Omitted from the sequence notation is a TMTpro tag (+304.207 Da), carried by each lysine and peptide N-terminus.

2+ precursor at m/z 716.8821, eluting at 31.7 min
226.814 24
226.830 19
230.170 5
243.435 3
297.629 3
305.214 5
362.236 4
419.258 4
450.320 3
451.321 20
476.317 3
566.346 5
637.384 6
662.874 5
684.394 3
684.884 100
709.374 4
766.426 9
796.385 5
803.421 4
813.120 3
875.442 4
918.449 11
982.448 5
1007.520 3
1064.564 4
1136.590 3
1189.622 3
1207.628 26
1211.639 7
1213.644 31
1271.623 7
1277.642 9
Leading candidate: GGM[Oxidation]TEADK (almost certain, 99%)
Molecular formula: C47[13C]14H103N11[15N]4O21S
Precursor mass error: -2.0 ppm
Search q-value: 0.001
Source protein: 3-hydroxybutyryl-CoA dehydrogenase (Bd1850, Q6MM00)
Protein positions: 57-64
Stretches of unproven order: M3-T4
Explained peaks:
226.814 24 unknown
226.830 19 unknown
230.170 5 unknown
243.435 3 unknown
297.629 3 unknown
305.214 5 whole tag
362.236 4 b1
419.258 4 b2
450.320 3 unknown
451.321 20 y1
476.317 3 unknown
566.346 5 y2
637.384 6 y3
662.874 5 unknown
684.394 3 unknown
684.884 100 p-CH4SO++
709.374 4 unknown
766.426 9 y4
796.385 5 b5
803.421 4 b6-CH4SO
813.120 3 unknown
875.442 4 unknown
918.449 11 b7-CH4SO
982.448 5 b7
1007.520 3 unknown
1064.564 4 unknown
1136.590 3 unknown
1189.622 3 unknown
1207.628 26 unknown
1211.639 7 unknown
1213.644 31 unknown
1271.623 7 unknown
1277.642 9 unknown

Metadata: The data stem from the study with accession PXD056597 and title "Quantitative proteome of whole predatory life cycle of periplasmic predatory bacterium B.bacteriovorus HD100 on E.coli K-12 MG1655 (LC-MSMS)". organism=Bdellovibrio bacteriovorus HD100. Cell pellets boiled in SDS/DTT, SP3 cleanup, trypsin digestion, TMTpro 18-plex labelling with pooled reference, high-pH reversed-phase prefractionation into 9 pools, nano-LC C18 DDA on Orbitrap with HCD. Recorded for this sample: strain: HD100 and K-12 MG1655; material: cell pellet; genotype: wild type; medium: Ca/HEPES buffer. Enzyme used for proteolysis: trypsin. The instrument used was Orbitrap Fusion Lumos.